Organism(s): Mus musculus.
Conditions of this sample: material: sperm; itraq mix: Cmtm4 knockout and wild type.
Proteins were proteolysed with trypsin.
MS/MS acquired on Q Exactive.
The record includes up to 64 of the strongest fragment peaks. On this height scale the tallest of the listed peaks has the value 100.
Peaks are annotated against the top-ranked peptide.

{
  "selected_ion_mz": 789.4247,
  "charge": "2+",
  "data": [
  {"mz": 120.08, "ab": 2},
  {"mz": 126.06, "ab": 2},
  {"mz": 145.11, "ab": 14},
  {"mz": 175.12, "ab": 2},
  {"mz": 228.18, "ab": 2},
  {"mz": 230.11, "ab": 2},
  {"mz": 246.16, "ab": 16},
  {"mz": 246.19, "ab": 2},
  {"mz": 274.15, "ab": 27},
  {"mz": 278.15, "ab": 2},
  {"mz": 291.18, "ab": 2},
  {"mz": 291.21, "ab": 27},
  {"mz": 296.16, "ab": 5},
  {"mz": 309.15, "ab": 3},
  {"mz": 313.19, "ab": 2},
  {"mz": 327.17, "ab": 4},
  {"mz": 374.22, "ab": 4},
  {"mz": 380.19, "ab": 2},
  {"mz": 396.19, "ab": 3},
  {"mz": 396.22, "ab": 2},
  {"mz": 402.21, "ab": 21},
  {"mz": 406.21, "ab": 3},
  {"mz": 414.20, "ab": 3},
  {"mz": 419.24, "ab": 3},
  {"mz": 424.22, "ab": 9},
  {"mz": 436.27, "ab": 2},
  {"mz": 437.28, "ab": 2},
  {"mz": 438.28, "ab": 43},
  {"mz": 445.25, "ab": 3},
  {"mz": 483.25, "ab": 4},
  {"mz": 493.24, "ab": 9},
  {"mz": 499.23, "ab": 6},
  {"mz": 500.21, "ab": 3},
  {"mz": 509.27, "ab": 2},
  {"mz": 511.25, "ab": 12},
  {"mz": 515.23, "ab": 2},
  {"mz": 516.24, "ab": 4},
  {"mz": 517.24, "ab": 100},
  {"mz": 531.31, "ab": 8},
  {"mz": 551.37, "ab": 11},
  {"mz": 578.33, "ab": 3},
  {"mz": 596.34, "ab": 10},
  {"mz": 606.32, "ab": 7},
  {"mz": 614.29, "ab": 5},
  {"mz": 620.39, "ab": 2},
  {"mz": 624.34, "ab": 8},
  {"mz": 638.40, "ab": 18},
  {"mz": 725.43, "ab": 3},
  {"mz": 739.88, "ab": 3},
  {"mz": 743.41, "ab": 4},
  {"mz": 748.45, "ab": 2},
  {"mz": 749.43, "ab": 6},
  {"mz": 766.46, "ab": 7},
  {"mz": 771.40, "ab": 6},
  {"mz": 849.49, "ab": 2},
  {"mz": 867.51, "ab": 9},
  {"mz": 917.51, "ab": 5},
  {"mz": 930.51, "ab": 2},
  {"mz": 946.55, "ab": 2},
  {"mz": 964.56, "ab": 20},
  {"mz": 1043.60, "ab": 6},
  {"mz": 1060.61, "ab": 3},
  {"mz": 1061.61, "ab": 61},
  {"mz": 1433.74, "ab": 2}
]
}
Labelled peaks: y1 +K(+144.10) at 291.21 | y2 +F at 438.28 | y3 +I at 551.37 | y4 +S at 638.40 | y5 +Q at 766.46 | y6 +T at 867.51 | y7 +P at 964.56 | y8 +P at 1061.61 | y8^2 at 531.31 | b1 +(+144.10)-E at 274.15 | b2 +Q at 402.21 | b3 +D at 517.24 | b4 +P at 614.29 | y4-H2O at 620.39 | y5-H2O at 748.45 | y5-NH3 at 749.43 | y6-H2O at 849.49 | y7-H2O at 946.55 | y8-H2O at 1043.60 | b3-H2O at 499.23 | b3-NH3 at 500.21 | a1 at 246.16 | a2 at 374.22 | int(TQ) at 230.11 | int(PPT-H2O) at 278.15 | int(PPT) at 296.16 | int(PTQ-H2O) at 309.15 | int(PTQ) at 327.17 | int(PTQS) at 414.20 | int(PPTQ) at 424.22 | int(PPTQS) at 511.25 | int(PPTQSI) at 624.34 | immonium F at 120.08 | intact tag at 145.11
Interpretation: (+144.10)-EQDPPTQSIFK(+144.10)
Estimated probability: 99%
Competing matches: n/a
Elemental formula: C65[13C]6H112N16[15N]2O22 | Precursor error: +0.5 ppm | Explained intensity: 82% | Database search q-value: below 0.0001 | Protein match: Coiled coil domain containing 200 (Ccdc200, A0A1B0GSX1) | Observed mass: 1576.835 Da